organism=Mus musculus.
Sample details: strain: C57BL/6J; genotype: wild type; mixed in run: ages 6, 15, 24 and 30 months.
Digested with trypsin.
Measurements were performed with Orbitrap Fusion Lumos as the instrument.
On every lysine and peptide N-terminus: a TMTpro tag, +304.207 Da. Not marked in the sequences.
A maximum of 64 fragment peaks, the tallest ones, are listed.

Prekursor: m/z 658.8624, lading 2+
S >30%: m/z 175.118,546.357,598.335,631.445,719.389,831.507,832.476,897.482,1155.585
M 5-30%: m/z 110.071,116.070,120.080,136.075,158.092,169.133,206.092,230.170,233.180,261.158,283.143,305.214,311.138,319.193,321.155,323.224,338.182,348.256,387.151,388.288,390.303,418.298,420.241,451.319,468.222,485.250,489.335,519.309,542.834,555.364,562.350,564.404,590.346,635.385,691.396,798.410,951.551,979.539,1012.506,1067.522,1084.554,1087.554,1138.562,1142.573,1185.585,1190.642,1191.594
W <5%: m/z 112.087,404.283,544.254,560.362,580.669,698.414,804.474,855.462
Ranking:
- DVAELFYR [99%]
Calculated mass: 1315.7097 Da
Mass error: +0.4 ppm
Matched intensity: 53%
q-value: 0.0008
From protein: AP-4 complex subunit mu-1 (Ap4m1, Q9JKC7)
Order not shown by the fragments: none
Ion assignments: 175.118 y(1), 338.182 y(2), 485.250 y(3), 598.335 y(4), 798.410 y(6), 897.482 y(7), 420.241 b(1), 519.309 b(2), 590.346 b(3), 719.389 b(4), 832.476 b(5), 979.539 b(6), 158.092 y(1)-NH3, 321.155 y(2)-NH3, 468.222 y(3)-NH3, 562.350 a(3), 691.396 a(4), 804.474 a(5), 951.551 a(6), 261.158 internal LF, 283.143 internal FY-CO, 311.138 internal FY, 112.087 Imm-R-NH3, 120.080 Imm-F, 136.075 Imm-Y, 305.214 whole tag